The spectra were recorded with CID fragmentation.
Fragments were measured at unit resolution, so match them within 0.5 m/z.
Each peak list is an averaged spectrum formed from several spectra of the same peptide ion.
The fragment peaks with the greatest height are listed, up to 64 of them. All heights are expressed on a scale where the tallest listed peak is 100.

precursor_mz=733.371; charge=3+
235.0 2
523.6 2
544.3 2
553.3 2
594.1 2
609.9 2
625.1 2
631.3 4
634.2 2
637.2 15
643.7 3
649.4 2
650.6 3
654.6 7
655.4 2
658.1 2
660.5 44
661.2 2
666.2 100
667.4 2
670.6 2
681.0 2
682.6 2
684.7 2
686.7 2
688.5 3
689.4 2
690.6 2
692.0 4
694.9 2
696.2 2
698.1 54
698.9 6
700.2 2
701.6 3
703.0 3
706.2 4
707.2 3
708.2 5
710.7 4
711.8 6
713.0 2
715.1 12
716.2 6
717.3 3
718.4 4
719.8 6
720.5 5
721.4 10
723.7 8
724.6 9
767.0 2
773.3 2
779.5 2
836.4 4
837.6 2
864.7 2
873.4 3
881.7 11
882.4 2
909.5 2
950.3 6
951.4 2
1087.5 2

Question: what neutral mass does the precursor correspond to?
The value is 2197.091 Da, the product of (m/z − 1.00728) and 3.

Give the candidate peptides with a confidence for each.
SDPHSEFIVVHNGILTNYR
How sure: confident, 99%

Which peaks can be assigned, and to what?
y9++ at 544.3 | y4 at 553.3 | y5 at 666.2 | b14++ at 767.0 | y13++ at 773.3 | y7 at 836.4 | y7 isotope at 837.6 | y15++ at 881.7 | y8 at 950.3 | y8 isotope at 951.4 | y9 at 1087.5

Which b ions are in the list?
b14.

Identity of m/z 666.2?
Assignment for m/z 666.2: y5, i.e. the last 5 residues (LTNYR), charge 1+.